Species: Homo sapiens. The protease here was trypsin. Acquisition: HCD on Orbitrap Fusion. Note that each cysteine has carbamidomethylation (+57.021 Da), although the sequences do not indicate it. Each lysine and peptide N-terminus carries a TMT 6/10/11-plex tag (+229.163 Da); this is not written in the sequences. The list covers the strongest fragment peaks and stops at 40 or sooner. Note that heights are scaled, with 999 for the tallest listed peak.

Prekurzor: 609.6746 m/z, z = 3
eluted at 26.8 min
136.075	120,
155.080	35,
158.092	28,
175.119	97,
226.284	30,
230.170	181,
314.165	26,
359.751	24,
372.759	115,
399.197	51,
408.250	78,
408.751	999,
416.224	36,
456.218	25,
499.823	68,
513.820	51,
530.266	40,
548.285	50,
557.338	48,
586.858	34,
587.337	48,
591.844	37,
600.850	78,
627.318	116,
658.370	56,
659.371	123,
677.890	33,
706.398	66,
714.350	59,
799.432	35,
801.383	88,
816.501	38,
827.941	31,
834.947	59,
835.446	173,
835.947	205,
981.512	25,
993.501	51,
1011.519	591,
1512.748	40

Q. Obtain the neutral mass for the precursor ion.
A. Computed: 1826.002 Da. Method: (m/z − 1.00728) × 3.

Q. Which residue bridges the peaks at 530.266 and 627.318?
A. Gap of 97.052 observed, consistent with residue mass 97.053 for proline (P).

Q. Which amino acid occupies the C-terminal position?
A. R = arginine.

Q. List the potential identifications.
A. GGKDPLSSPGGPGSR (firm, 99%)

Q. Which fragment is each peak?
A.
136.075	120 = ?,
155.080	35 = int(PG),
158.092	28 = y1-NH3,
175.119	97 = y1,
226.284	30 = ?,
230.170	181 = tag ion,
314.165	26 = y7(2+),
359.751	24 = ?,
372.759	115 = ?,
399.197	51 = y4-NH3,
408.250	78 = ?,
408.751	999 = b4(2+),
416.224	36 = y4,
456.218	25 = y5-NH3,
499.823	68 = ?,
513.820	51 = b6(2+),
530.266	40 = y6,
548.285	50 = ?,
557.338	48 = b7(2+),
586.858	34 = ?,
587.337	48 = ?,
591.844	37 = b8-H2O(2+),
600.850	78 = b8(2+),
627.318	116 = y7,
658.370	56 = ?,
659.371	123 = ?,
677.890	33 = b10(2+),
706.398	66 = b11(2+),
714.350	59 = y8,
799.432	35 = ?,
801.383	88 = y9,
816.501	38 = b4,
827.941	31 = ?,
834.947	59 = ?,
835.446	173 = ?,
835.947	205 = ?,
981.512	25 = ?,
993.501	51 = y11-H2O,
1011.519	591 = y11,
1512.748	40 = ?